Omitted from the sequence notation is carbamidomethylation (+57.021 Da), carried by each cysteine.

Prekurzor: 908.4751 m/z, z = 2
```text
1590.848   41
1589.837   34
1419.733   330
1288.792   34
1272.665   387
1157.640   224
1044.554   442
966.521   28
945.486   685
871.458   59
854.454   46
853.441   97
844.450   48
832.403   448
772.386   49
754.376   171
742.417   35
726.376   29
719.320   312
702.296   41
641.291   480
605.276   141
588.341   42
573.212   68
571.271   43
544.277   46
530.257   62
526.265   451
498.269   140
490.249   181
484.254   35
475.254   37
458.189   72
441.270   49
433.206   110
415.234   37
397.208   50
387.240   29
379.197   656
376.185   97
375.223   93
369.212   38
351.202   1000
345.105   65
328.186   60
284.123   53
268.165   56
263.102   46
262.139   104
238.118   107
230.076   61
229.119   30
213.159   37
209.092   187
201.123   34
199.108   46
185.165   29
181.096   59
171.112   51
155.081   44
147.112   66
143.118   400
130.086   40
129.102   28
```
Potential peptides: {"EPGLFDLVIINDDLDK": "firm"}
Mods: none
Formula: C82H130N18O28
Calculated monoisotopic mass: 1814.9302 Da
Precursor error: +3.0 ppm
Intensity explained: 81%
Backbone bonds with an ion: 14 of 15
Taxon: Mus musculus
Order taken from the database: E1-P2
Explained peaks: y1 147.112 | y2 262.139 | y3 375.223 | y4 490.249 | y5 605.276 | y6 719.320 | y7 832.403 | y8 945.486 | y9 1044.554 | y10 1157.640 | y11 1272.665 | y12 1419.733 | y14 1589.837 | b3 284.123 | b4 397.208 | b5 544.277 | b7 772.386 | b8 871.458 | y1-18 129.102 | y1-17 130.086 | y6-17 702.296 | b2-18 209.092 | b4-18 379.197 | b5-18 526.265 | b6-18 641.291 | b7-18 754.376 | b8-18 853.441 | b9-18 966.521 | a2 199.108 | a4 369.212 | internal GL-28 143.118 | internal PG 155.081 | internal GL 171.112 | internal LV-28 185.165 | internal DL-28 201.123 | internal LV 213.159 | internal DL 229.119 | internal ND 230.076 | internal FD 263.102 | internal PGL 268.165 | internal DLV 328.186 | internal NDD 345.105 | internal LFD 376.185 | internal PGLF 415.234 | internal GLFD 433.206 | internal DLVI 441.270 | internal INDD 458.189 | internal FDLV 475.254 | internal PGLFD 530.257 | y14 isotope 1590.848

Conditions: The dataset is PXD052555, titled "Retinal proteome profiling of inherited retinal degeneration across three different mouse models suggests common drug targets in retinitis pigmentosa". The sample was prepared from Mus musculus. The sample: material: retina; genotype: wild type; health: healthy; time: postnatal day 38; setting: dark rearing to postnatal day 28, then cyclic light rearing for 9 days; sex: female. Peptides were produced with trypsin as the protease. Which instrument and fragmentation? Q Exactive and HCD.